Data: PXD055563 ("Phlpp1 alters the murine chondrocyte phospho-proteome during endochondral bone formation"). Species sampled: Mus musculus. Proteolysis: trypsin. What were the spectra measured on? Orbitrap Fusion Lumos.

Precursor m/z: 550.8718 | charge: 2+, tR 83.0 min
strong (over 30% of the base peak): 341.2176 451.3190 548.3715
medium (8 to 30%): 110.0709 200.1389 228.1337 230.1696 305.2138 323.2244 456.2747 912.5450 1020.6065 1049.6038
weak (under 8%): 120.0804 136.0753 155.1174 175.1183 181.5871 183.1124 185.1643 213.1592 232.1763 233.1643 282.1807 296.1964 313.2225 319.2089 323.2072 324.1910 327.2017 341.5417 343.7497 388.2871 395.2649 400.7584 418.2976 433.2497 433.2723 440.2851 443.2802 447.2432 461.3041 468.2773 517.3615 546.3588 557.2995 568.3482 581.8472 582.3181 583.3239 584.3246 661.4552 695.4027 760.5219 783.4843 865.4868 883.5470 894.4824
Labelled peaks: int IV-CO at 185.1643; a2 at 200.1389; int IV at 213.1592; b2 at 228.1337; intact tag at 305.2138; a3 at 313.2225; b3-H2O at 323.2072; b3-NH3 at 324.1910; b3 at 341.2176; b4 at 440.2851; y1 at 451.3190; y2 at 548.3715; y3 at 661.4552; y4 at 760.5219
Assignment: NLIVIPK[+304.2071]
Chance of being right: 0.95
Modified residues: a TMTpro tag on K7
Formula: C46[13C]7H94N10[15N]2O12
Explained intensity: 58%
Backbone bonds with an ion: 5 of 6
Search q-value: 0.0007
Residues whose order the peaks leave open: N1-L2